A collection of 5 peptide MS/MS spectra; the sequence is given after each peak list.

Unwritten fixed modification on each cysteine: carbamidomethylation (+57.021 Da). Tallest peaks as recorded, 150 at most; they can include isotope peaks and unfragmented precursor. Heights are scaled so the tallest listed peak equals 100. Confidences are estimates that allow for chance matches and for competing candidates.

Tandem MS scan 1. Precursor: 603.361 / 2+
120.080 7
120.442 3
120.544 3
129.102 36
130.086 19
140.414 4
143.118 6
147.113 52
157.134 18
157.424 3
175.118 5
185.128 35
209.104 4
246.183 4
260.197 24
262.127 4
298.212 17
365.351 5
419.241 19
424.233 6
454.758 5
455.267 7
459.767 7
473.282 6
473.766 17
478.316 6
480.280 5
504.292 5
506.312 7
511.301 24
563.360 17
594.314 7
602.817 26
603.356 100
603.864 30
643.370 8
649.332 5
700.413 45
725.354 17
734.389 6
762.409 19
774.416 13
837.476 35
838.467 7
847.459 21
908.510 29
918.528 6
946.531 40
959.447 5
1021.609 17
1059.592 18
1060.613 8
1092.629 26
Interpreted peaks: 147.113 is y1 +K; 260.197 is y2 +L; 563.360 is y5 +GFV; 700.413 is y6 +H; 837.476 is y7 +H; 419.241 is y7^2+; 908.510 is y8 +A; 454.758 is y8^2+; 1021.609 is y9 +L; 511.301 is y9^2+; 1092.629 is y10 +A; 185.128 is b2 +IA; 298.212 is b3 +L; 506.312 is b5 +AH; 643.370 is b6 +H; 847.459 is b8 +GF; 424.233 is b8^2+; 946.531 is b9 +V; 473.766 is b9^2+; 129.102 is y1-H2O; 130.086 is y1-NH3; 157.134 is a2; 478.316 is a5; 918.528 is a9; 209.104 is int. AH; 120.080 is F immonium
Assignment: IALAHHGFVLK
Confidence: 0.99

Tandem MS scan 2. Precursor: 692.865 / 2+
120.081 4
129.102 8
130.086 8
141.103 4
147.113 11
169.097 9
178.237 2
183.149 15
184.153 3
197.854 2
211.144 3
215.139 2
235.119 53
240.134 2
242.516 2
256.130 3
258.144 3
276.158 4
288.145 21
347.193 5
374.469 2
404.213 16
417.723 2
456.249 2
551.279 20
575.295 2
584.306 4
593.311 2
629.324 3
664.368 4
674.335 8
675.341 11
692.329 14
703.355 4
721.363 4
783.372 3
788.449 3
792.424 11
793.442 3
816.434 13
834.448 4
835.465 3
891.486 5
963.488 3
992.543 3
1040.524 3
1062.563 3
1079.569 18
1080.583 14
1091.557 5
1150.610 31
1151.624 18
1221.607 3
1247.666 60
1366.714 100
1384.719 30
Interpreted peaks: 147.113 is y1 +K; 276.158 is y2 +E; 347.193 is y3 +A; 404.213 is y4 +G; 551.279 is y5 +F; 664.368 is y6 +I; 792.424 is y7 +Q; 891.486 is y8 +V; 992.543 is y9 +T; 1079.569 is y10 +S; 1150.610 is y11 +A; 1247.666 is y12 +P; 235.119 is b2 +HP; 593.311 is b6; 721.363 is b7 +Q; 834.448 is b8 +I; 417.723 is b8^2+; 129.102 is y1-H2O; 130.086 is y1-NH3; 258.144 is y2-H2O; 1062.563 is y10-NH3; 288.145 is b3-H2O; 575.295 is b6-H2O; 703.355 is b7-H2O; 816.434 is b8-H2O; 963.488 is b9-H2O; 1091.557 is b11-H2O; 1221.607 is b12-NH3; 1384.719 is prec; 141.103 is int. PA-CO; 169.097 is int. PA; 256.130 is int. PAS; 584.306 is int. PASTVQ; 120.081 is F immonium
Assignment: HPASTVQIFGAEK
Confidence: 0.99

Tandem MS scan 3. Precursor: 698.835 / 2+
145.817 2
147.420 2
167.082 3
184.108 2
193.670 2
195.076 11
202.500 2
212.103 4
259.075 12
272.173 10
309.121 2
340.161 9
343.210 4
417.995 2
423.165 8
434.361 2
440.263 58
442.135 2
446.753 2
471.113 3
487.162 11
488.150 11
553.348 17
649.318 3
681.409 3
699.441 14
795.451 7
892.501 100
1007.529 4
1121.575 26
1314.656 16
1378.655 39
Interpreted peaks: 272.173 is y2 +PR; 343.210 is y3 +A; 440.263 is y4 +P; 553.348 is y5 +L; 681.409 is y6 +Q; 795.451 is y7 +N; 892.501 is y8 +P; 446.753 is y8^2+; 1007.529 is y9 +D; 1121.575 is y10 +N; 212.103 is b2-CH4SO; 259.075 is b2-NH3; 487.162 is b4-H2O; 488.150 is b4-NH3; 340.161 is int. PNQ
Assignment: QM(ox)NDPNQLPAPR
Confidence: 0.99

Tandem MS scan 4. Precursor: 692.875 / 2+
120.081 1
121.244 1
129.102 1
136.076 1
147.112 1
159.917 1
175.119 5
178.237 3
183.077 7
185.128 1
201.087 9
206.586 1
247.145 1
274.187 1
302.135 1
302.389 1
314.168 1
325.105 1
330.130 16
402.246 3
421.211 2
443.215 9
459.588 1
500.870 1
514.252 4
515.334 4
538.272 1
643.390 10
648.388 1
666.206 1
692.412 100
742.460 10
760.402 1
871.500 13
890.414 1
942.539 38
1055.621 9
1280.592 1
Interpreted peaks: 175.119 is y1 +R; 274.187 is y2 +V; 402.246 is y3 +Q; 515.334 is y4 +L; 643.390 is y5 +Q; 742.460 is y6 +V; 871.500 is y7 +E; 942.539 is y8 +A; 1055.621 is y9 +I; 201.087 is b2 +(ac)-SA; 330.130 is b3 +E; 443.215 is b4 +I; 514.252 is b5 +A; 183.077 is b2-H2O; 302.135 is a3; 185.128 is int. IA
Assignment: (ac)-SAEIAEVQLQVR
Confidence: 0.99

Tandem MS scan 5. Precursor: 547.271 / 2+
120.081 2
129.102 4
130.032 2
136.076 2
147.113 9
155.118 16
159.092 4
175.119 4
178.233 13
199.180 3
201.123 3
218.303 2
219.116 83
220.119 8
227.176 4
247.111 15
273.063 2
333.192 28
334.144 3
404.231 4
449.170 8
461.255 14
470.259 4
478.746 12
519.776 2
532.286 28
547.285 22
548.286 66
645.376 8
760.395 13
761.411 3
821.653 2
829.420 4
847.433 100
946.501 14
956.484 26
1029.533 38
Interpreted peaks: 147.113 is y1 +K; 333.192 is y2 +W; 404.231 is y3 +A; 461.255 is y4 +G; 532.286 is y5 +A; 645.376 is y6 +I; 760.395 is y7 +D; 847.433 is y8 +S; 946.501 is y9 +V; 247.111 is b2 +M(ox)V; 334.144 is b3 +S; 449.170 is b4 +D; 129.102 is y1-H2O; 829.420 is y8-H2O; 219.116 is a2; 159.092 is W immonium; 220.119 is a2 isotope
Assignment: M(ox)VSDIAGAWK
Confidence: 0.99

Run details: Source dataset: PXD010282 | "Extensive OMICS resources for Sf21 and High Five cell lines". The study's record names Spodoptera frugiperda and Trichoplusia ni. Digestion: trypsin. The peak lists were processed by MaxQuant, which moves fragments of known charge to their 1+ m/z.